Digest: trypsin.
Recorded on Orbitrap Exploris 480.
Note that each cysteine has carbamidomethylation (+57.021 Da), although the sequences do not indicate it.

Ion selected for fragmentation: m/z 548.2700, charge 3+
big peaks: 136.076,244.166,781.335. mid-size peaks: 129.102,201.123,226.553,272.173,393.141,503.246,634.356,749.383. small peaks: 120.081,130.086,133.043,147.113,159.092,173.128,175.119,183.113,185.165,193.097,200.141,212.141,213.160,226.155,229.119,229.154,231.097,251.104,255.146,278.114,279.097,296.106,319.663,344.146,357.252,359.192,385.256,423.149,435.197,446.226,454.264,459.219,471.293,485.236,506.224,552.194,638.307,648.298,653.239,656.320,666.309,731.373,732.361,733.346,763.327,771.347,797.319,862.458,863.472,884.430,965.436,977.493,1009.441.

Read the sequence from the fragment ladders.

Precursor at m/z 548.2700 and 3+, hence neutral mass 1641.788 Da.

y-ion series, C-terminus onward, starting at 19.018 (water plus a proton):
y1 147.113: +128.095 = K
y2 244.166: +97.053 = P
y3 357.252: +113.086 = L/I
y4 471.293: +114.041 = N
y5 634.356: +163.063 = Y
y6 749.383: +115.027 = D
y8 977.493: +228.110 = a gap that could be D + L/I, or E + V, or M + P
Final y -> MH+: 665.30 = an unread stretch

b series, N-terminal residue first, counted from a proton (1.007):
b ion 359.192: +358.185 = an unread stretch
b ion 446.226: +87.034 = S
b ion 503.246: +57.020 = G
b ion 666.309: +163.063 = Y
b ion 781.335: +115.026 = D
b ion 1009.441: +228.106 = a gap that could be D + L/I, or E + V, or M + P

The complement of y 749.383 lies 113.08 from b 781.335: L/I

That gives [gap 358.185]SGYDLDYNLPK; these steps do not settle the rest. Each L may be isoleucine.

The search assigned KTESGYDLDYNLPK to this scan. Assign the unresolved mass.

- KTE: calculated 358.185, observed 358.185
Calculated mass 1641.789 Da; observed 1641.788 Da.

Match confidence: 99%
Peak labels: 147.113 [y1], 244.166 [y2], 357.252 [y3], 471.293 [y4], 634.356 [y5], 749.383 [y6], 977.493 [y8], 359.192 [b3], 446.226 [b4], 503.246 [b5], 666.309 [b6], 781.335 [b7], 1009.441 [b9], 129.102 [y1-H2O], 130.086 [y1-NH3], 226.155 [y2-H2O], 454.264 [y4-NH3], 731.373 [y6-H2O], 732.361 [y6-NH3], 212.141 [b2-H2O], 485.236 [b5-H2O], 648.298 [b6-H2O], 763.327 [b7-H2O], 201.123 [int(DL-CO)], 229.119 [int(DL)], 231.097 [int(TE)], 251.104 [int(YD-CO)], 278.114 [int(YN)], 279.097 [int(YD)], 344.146 [int(DLD)], 393.141 [int(DYN)], 423.149 [int(SGYD)], 506.224 [int(LDYN)], 136.076 [imm(Y)]